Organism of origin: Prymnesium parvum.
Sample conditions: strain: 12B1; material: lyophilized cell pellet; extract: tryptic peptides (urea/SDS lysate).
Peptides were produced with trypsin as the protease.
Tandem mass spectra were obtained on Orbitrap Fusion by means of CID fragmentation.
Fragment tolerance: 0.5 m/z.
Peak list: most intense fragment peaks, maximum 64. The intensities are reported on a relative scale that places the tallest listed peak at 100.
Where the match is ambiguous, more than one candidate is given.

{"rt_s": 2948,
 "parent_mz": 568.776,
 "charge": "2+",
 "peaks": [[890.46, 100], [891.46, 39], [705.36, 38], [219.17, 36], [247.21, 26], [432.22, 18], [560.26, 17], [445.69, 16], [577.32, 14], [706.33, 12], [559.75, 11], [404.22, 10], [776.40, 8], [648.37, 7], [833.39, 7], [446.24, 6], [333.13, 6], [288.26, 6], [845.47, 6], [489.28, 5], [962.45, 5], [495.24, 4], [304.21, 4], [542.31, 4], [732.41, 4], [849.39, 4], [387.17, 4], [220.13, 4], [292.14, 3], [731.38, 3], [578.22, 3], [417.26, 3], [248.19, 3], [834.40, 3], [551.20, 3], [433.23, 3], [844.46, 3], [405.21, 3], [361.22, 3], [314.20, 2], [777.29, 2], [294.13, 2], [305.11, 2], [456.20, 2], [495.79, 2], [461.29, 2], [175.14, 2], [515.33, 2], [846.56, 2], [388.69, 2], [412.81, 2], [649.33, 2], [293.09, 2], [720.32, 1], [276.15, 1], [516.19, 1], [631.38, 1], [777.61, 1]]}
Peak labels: y1 +R at 175.14 | y2 +L at 288.26 | y3 +E at 417.26 | y4 +C[Carbamidomethyl] at 577.32 | y5 +A at 648.37 | y6 +G at 705.36 | y7 +A at 776.40 | y8 +G at 833.39 | y9 +G at 890.46 | y9(2+) at 445.69 | y10(2+) +V at 495.24 | b2 +FV at 247.21 | b3 +G at 304.21 | b4 +G at 361.22 | b5 +A at 432.22 | b6 +G at 489.28 | b8 +AC[Carbamidomethyl] at 720.32 | b9 +E at 849.39 | b10 +L at 962.45 | b7-H2O at 542.31 | a2 at 219.17 | a4 at 333.13 | a5 at 404.22 | a6 at 461.29 | parent-H2O(2+) at 559.75 | b5 iso1 at 433.23 | y4 iso1 at 578.22 | y5 iso1 at 649.33 | y6 iso1 at 706.33 | y7 iso1 at 777.29 | y8 iso1 at 834.40 | y9 iso1 at 891.46
Peptide candidates:
1) FVGGAGAC[Carbamidomethyl]ELR [secure]
Elemental formula: C48H77N15O15S
Monoisotopic mass: 1135.5444 Da
Taxon: Prymnesium parvum
Observed mass: 1135.537 Da
Order not fixed by the main ion series: none